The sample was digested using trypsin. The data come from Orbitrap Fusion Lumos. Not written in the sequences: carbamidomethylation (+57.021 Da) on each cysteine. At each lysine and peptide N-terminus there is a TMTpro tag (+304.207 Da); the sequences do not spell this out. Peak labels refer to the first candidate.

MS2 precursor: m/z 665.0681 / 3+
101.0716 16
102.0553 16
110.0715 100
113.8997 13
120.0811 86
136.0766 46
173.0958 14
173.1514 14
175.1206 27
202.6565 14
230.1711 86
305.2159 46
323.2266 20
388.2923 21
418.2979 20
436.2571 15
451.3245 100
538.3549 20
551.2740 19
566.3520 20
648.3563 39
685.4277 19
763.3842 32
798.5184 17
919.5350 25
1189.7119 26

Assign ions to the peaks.
y1+ +K at 451.3245; y2+ +S at 538.3549; y3+ +F at 685.4277; y4+ +L at 798.5184; b1+ +L at 418.2979; b3+ +DD at 648.3563; immonium F at 120.0811; cleaved tag at 305.2159

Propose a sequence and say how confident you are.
{"LDDKDLFSK": 0.99}